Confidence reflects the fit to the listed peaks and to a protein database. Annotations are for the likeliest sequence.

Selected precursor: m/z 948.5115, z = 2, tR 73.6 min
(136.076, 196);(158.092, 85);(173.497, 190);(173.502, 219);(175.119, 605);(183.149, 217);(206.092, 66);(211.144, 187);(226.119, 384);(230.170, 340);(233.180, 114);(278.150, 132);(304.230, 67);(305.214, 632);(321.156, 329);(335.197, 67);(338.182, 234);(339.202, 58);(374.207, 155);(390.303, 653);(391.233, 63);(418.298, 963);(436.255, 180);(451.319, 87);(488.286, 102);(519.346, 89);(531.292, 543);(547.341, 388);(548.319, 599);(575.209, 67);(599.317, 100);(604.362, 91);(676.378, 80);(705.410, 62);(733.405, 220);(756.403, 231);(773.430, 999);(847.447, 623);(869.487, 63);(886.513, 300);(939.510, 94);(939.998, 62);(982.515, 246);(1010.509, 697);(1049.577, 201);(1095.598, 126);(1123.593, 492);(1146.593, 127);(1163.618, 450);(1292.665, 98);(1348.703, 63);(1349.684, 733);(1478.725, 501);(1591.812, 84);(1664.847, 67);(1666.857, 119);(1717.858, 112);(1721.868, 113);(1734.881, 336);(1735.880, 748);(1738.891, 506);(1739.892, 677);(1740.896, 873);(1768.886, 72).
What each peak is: imm. Y = 136.076; y1-NH3+ = 158.092; y1+ = 175.119; int(LP-CO) = 183.149; int(LP) = 211.144; int(PQ) = 226.119; cleaved tag = 305.214; y2-NH3+ = 321.156; y2+ = 338.182; int(LPQ) = 339.202; int(YLP) = 374.207; a1+ = 390.303; b1+ = 418.298; int(LPQP) = 436.255; a2+ = 519.346; y4-NH3+ = 531.292; b2+ = 547.341; y4+ = 548.319; int(PQPIY) = 599.317; b3+ = 604.362; y5+ = 676.378; a4+ = 705.410; b4+ = 733.405; y6-NH3+ = 756.403; y6+ = 773.430; b5+ = 847.447; y7-NH3+ = 869.487; y7+ = 886.513; p-H2O++ = 939.510; p-NH3++ = 939.998; a6+ = 982.515; b6+ = 1010.509; y8+ = 1049.577; a7+ = 1095.598; b7+ = 1123.593; y9-NH3+ = 1146.593; y9+ = 1163.618; y10+ = 1292.665; b9+ = 1348.703; y11+ = 1349.684; y12+ = 1478.725
Putative IDs:
* (tmtpro)-IEGENYLPQPIYR - 99%
Formula: C81[13C]7H135N19[15N]2O25
Monoisotopic mass: 1895.0114 Da
Mass error: -1.5 ppm
Share of listed intensity explained: 72%
Bond coverage: 11 of 12
Precursor neutral mass: 1895.008 Da

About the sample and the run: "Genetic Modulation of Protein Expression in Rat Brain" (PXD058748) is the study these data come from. The sample was prepared from Rattus norvegicus. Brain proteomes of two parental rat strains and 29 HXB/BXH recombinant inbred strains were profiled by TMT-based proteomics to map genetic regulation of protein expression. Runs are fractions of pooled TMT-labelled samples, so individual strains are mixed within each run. Enzymatic digestion was performed using trypsin. Fragment spectra were generated by HCD and measured on Orbitrap Fusion.